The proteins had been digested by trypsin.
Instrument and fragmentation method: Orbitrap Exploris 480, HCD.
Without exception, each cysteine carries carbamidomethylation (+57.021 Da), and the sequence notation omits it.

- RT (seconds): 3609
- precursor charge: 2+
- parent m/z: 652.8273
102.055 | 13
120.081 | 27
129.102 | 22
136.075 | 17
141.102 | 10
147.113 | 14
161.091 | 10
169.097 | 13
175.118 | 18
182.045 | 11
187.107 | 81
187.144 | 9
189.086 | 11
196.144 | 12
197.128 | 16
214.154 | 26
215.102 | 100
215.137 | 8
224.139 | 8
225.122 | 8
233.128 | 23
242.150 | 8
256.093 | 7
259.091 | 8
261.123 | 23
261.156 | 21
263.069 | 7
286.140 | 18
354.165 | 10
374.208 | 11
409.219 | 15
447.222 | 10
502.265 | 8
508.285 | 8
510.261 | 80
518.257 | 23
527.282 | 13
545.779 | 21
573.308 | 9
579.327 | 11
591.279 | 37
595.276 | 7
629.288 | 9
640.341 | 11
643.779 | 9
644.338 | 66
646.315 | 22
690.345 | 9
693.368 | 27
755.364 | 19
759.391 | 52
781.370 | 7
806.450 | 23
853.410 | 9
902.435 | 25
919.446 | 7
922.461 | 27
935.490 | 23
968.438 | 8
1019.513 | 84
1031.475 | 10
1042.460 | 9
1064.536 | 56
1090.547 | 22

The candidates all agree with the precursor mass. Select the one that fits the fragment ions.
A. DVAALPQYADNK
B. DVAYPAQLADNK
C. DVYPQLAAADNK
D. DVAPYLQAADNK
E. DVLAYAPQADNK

D, which is DVAPYLQAADNK. Matching the b and y ions to the spectrum gives 9 for A, 10 for B, 7 for C, 12 for D and 6 for E.

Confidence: 99%
Explained peaks:
ion	m/z
y1-H2O	129.10
immonium Y	136.08
internal-AP-CO	141.10
y1	147.11
internal-AP	169.10
a2	187.11
internal-LQ-CO	214.15
b2	215.10
internal-PY-CO	233.13
internal-LQ	242.15
internal-PY	261.12
y2	261.16
b3	286.14
internal-PYL	374.21
y4	447.22
internal-PYLQ	502.27
y9^2+	510.26
y5	518.26
y10^2+	545.78
y6-NH3	629.29
internal-PYLQAA	644.34
y6	646.32
y8	922.46
y9	1019.51
y10	1090.55
Likely interfering peptide: TSFDYVPEM(ox)AK (2+), giving b2 189.09, y5 591.28, y6 690.35, y7 853.41, y8 968.44